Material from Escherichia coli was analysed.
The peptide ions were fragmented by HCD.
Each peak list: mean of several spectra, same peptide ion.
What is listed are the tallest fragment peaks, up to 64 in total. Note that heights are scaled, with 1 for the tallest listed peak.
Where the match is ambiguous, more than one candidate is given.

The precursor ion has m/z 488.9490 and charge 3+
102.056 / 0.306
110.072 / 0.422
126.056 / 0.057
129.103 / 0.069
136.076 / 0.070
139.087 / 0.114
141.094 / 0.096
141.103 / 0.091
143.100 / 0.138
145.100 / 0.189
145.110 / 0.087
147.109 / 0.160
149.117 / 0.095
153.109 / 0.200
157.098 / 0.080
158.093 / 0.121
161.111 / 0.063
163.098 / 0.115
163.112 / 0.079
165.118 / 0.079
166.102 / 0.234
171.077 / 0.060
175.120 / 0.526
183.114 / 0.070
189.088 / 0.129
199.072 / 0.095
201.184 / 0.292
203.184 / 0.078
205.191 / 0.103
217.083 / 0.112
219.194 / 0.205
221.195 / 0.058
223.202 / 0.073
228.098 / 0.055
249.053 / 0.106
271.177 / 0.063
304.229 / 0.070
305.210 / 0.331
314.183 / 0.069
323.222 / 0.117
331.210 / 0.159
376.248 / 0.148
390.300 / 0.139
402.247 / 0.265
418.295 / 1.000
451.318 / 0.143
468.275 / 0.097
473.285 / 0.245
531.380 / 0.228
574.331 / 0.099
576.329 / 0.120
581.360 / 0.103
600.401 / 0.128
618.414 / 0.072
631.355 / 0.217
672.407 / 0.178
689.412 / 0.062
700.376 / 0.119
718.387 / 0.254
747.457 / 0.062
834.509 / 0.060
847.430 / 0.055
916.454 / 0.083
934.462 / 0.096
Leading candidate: [+304.2054]-IISESGTAAGVR
Confidence in the match: 99%
Alternatives: none found
Theoretical neutral mass: 1463.8251 Da | Backbone bonds with an ion: 10 of 11 | Protein match: Alanine--tRNA ligase (alaS, P00957) | Location: 682-693 | Protein's organism: Escherichia coli
Interpreted peaks:
102.056 imm E
129.103 int. GV-CO
157.098 int. GV
158.093 y1-NH3
175.120 y1
189.088 int. SE-CO
199.072 int. SE-H2O
217.083 int. SE
305.210 intact tag
314.183 y3-NH3
331.210 y3
390.300 a1
402.247 y4
418.295 b1
473.285 y5
531.380 b2
574.331 y6
600.401 b3-H2O
618.414 b3
631.355 y7
700.376 y8-H2O
718.387 y8
747.457 b4
847.430 y9
916.454 y10-H2O
934.462 y10